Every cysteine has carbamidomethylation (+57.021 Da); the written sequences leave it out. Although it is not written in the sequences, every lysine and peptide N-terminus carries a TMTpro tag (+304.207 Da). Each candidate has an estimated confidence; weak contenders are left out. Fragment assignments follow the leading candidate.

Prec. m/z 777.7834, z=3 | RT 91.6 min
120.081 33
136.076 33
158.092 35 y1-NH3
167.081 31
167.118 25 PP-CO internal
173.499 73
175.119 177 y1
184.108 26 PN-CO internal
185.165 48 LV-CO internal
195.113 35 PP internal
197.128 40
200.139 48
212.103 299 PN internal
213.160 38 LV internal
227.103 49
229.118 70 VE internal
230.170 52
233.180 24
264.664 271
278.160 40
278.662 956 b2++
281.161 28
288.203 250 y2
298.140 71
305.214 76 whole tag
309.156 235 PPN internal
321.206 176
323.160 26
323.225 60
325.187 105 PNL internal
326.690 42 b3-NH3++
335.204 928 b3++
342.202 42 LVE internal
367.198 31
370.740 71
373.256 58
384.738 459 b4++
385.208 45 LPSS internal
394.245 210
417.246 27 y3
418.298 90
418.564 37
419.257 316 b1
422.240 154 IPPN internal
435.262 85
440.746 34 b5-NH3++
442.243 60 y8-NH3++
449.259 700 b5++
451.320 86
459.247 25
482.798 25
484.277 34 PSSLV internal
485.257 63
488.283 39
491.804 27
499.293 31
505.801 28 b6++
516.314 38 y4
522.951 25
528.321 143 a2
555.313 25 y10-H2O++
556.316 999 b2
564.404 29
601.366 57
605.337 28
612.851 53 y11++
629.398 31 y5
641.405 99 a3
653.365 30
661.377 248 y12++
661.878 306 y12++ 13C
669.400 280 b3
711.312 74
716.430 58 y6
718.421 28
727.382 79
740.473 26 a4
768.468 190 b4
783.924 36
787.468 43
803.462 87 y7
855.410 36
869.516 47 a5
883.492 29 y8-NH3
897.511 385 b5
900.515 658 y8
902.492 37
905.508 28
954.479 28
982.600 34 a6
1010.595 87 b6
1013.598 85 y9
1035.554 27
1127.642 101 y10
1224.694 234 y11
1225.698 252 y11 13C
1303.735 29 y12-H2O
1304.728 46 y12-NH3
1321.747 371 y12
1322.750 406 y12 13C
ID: NHLVEIPPNLPSSLVELR (99%)
Formula: C99[13C]7H176N26[15N]2O30
Matched intensity: 81%
From protein: Biglycan (Bgn, P47853)
Protein positions: 149-166
Precursor neutral mass: 2330.328 Da

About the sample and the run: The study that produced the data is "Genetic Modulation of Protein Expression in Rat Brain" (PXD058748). The analysed material came from Rattus norvegicus. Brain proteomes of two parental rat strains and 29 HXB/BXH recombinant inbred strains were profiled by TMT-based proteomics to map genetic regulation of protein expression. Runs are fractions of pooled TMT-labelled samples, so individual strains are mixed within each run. enzyme=trypsin. Fragmentation by HCD; spectra measured on Orbitrap Fusion.